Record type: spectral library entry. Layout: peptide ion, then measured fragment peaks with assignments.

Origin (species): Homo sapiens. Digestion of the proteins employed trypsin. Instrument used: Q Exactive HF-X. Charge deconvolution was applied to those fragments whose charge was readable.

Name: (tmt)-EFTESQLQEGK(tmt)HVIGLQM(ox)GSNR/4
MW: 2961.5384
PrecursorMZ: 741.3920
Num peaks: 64
101.071 209 immonium Q
102.055 105 immonium E
110.071 230 immonium H
175.119 95 y1
216.098 90 int(SQ)
230.170 272 tag ion
359.212 110 b1
376.276 50
433.215 102 y4
506.280 134 b2
516.252 109 y5-CH4SO
544.330 53 int(EGK(tmt))
552.345 97 int(GK(tmt)H)
580.250 53 y5
589.317 147 b3-H2O
597.310 90
607.328 208 b3
644.311 115 y6-CH4SO
653.393 54
672.386 50 int(QEGK(tmt))
718.360 113 b4-H2O
736.371 532 b4
757.394 55 y7-CH4SO
781.451 64
794.459 55
805.391 206 b5-H2O
814.416 446 y8-CH4SO
823.402 326 b5
840.428 82
878.414 197 y8
923.467 67 a6
927.500 424 y9-CH4SO
933.449 82 b6-H2O
951.461 480 b6
991.497 211 y9
1026.568 103 y10-CH4SO
1064.545 226 b7
1163.625 52 y11-CH4SO
1351.711 67
1577.908 223 y13-CH4SO
1641.902 100 y13
1706.948 274 y14-CH4SO
1708.938 69
1718.893 81 b11-NH3
1735.925 373 b11
1770.948 111 y14
1817.981 198
1827.968 102
1835.006 281 y15-CH4SO
1844.989 540 a12
1855.960 184 b12-NH3
1872.984 999 b12
1881.982 67 y15-NH3
1899.001 91 y15
1944.057 264 a13
1948.091 136 y16-CH4SO
1972.052 307 b13
2057.139 66 a14
2085.136 124 b14
2141.156 191
2829.472 54
2881.524 52
2898.547 201
2962.539 216 precursor
Confidence: near certain, 99%

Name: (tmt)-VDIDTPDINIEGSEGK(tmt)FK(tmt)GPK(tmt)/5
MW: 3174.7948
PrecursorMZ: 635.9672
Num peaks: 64
101.071 24
110.071 46
159.092 44
175.119 30
200.139 50 int(IN-CO)
213.087 144 int(PD)
228.134 45 int(IN)
230.170 196 tag ion
301.244 49 a1
326.171 25 int(PDI)
329.239 111 b1
375.272 24
376.276 150 y1
413.289 29
414.291 50
440.214 26 int(PDIN)
444.266 95 b2
473.330 27 y2
504.335 68
526.373 52
527.376 53
530.351 36 y3
557.350 52 b3
588.312 33
607.329 62
672.377 254 b4
690.416 33
745.439 103
746.444 104
755.414 30 b5-H2O
773.426 154 b5
777.446 41
832.422 30
833.424 99
932.495 36
942.619 107
967.494 48 b7-H2O
985.505 141 b7
1061.565 35
1116.692 56
1271.808 999
1448.958 67 y7
1564.926 45
1692.969 49
1694.968 82
1722.054 291 y10
1833.087 66 y11-H2O
1851.097 498 y11
1861.082 30
1921.092 25
1964.180 164 y12
1974.165 26
2043.168 25
2061.198 60 y13-NH3
2078.223 306 y13
2089.192 76
2174.281 28 y14-NH3
2191.308 57 y14
2286.229 43
2289.309 32 y15-NH3
2306.337 60 y15
2386.343 26 y16-NH3
2403.392 47 y16
2476.443 56
Confidence: near certain, 99%

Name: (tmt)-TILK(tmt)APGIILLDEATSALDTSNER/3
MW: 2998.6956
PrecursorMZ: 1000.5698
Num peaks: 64
158.092 21 y1-NH3
173.150 23
175.119 134 y1
176.159 25
199.180 29 int(IL-CO)
227.175 26 int(IL)
230.170 240 tag ion
268.165 39 int(PGI)
303.222 25 a1
331.217 97 b1
376.275 37
381.249 28 int(PGII)
401.178 23 y3-NH3
444.302 100 b2
483.244 51
505.236 50 y4
558.390 23
606.284 468 y5
659.394 33
721.310 83 y6
757.519 40
760.526 26
809.545 21
828.554 40
831.563 30
834.395 82 y7
905.432 91 y8
914.644 307 b4
957.686 98 a5
985.682 479 b5
992.463 154 y9
1082.737 31 b6
1093.511 198 y10
1112.761 88
1139.756 557 b7
1164.548 174 y11
1224.845 550 a8
1252.839 999 b8
1275.579 40 y12-H2O
1293.590 184 y12
1322.937 28
1337.931 118 a9
1365.924 999 b9
1391.600 22 y13-NH3
1408.616 248 y13
1451.014 56 a10
1479.008 674 b10
1521.700 183 y14
1592.092 157 b11
1634.785 143 y15
1707.119 457 b12
1747.871 37 y16
1809.165 24
1836.161 194 b13
1907.202 86 b14
1991.233 32 b15-NH3
2008.248 21 b15
2015.026 78 y19
2444.320 24
2824.560 24
2842.575 102
2845.580 65
2981.694 57
3000.708 349
Confidence: near certain, 99%

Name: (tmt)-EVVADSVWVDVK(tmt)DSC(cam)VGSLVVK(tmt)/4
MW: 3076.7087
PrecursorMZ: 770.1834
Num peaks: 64
102.055 69 immonium E
110.071 102
120.081 119
136.076 87
159.092 886 immonium W
169.097 63
175.119 87
201.123 89 int(SL)
216.098 64
230.170 504 tag ion
296.124 131
314.135 156
316.148 73
359.213 67 b1
376.276 857 y1
425.262 148
458.281 142 b2
475.344 999 y2
485.329 79
546.382 83
554.352 88
556.366 156
557.348 173 b3
572.362 81 int(DVK(tmt))
574.413 611 y3
616.351 100
628.387 126 b4
666.349 82
669.451 83
687.388 495 int(DVK(tmt)D)
687.496 93 y4
743.414 313 b5
765.421 87
779.461 120
812.435 325 b6-H2O
830.448 421 b6
831.556 163 y6
885.528 89
911.504 331 b7-H2O
929.515 619 b7
1000.515 253
1009.629 129
1064.564 73
1099.585 109
1115.596 309 b8
1202.659 129
1232.716 87
1236.727 511
1450.858 86
1551.906 205
1649.966 87 y11
1671.909 168
1749.036 102 y12
1752.020 99
1786.011 151 b12
1864.062 246 y13
1867.051 98
1901.047 158 b13
1963.132 131 y14
2120.111 85 a15
2148.099 84 b15
2373.215 178 b18-H2O
2391.223 67 b18
3401.754 79
Confidence: near certain, 99%

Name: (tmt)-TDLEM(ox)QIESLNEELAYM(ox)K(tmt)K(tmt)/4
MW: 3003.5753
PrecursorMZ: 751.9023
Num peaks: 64
101.071 161 immonium Q
102.055 193 immonium E
110.071 493
120.081 407
136.076 371 immonium Y
159.092 124
171.113 83
173.128 92
175.119 278
197.128 84
201.123 97
213.087 102
230.170 999 tag ion
244.093 110
246.156 216
248.180 108
376.276 669 y1
433.297 253
441.229 113
446.245 401 b2
482.236 103
490.321 120
492.783 84
548.324 228
559.329 355 b3
656.387 128
688.372 836 b4
771.408 80 b5-CH4SO
788.435 671
835.408 360 b5
848.484 86
871.474 299
899.469 397 b6-CH4SO
956.517 84 y12-NH3++
963.465 286 b6
967.532 177
985.557 107
1012.551 182 b7-CH4SO
1014.634 87
1043.632 101 y4
1050.672 235 y5-CH4SO
1114.672 161 y5
1163.757 209 y6-CH4SO
1211.603 86
1227.757 132 y6
1292.798 146 y7-CH4SO
1347.666 95
1356.800 88 y7
1391.792 569
1421.844 96 y8-CH4SO
1463.809 115
1502.780 997
1504.876 462
1535.883 371 y9-CH4SO
1599.882 266 y9
1667.941 354
1685.950 132
1735.998 321 y11-CH4SO
1781.029 151
1799.991 149 y11
1865.045 354 y12-CH4SO
1929.047 217 y12
2252.871 516
2550.481 244
Confidence: near certain, 99%